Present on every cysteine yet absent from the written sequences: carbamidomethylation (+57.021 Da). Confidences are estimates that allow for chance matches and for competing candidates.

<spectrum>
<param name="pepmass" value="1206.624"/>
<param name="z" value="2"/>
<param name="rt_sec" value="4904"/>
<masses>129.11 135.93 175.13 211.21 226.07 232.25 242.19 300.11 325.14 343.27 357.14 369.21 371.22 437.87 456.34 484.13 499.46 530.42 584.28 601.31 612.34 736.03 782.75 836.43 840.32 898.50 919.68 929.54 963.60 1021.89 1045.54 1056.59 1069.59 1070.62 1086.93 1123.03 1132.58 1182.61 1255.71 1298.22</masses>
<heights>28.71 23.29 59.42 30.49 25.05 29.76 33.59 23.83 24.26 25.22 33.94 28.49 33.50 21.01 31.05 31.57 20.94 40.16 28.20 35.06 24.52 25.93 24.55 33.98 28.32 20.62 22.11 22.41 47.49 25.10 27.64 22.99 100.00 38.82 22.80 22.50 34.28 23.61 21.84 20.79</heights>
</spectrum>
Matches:
- LKEAGIEVTDTADGPQWALIER [secure]
Calculated mass: 2411.2333 Da
Share of listed intensity explained: 44%
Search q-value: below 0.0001
Protein match: Cysteine--tRNA ligase (cysS, A0R558)
Measured neutral mass: 2411.233 Da
What each peak is: {"175.13": "y1", "242.19": "b2", "343.27": "a3", "371.22": "b3", "499.46": "b5", "530.42": "y4", "584.28": "y5-NH3 or a6", "601.31": "y5", "612.34": "b6", "836.43": "y15(2+)", "898.50": "y7-NH3", "1056.59": "b10", "1069.59": "y9", "1070.62": "y9 isotope", "1255.71": "y11"}

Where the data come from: The specimen is from Mycolicibacterium smegmatis. Experimental condition: material: whole cells; medium: Middlebrook 7H9; time: mid-exponential phase (OD600 0.8); genotype: wild type. The protease here was trypsin. Acquired on Orbitrap Fusion. Low-resolution MS/MS; allow 0.5 m/z on fragment masses.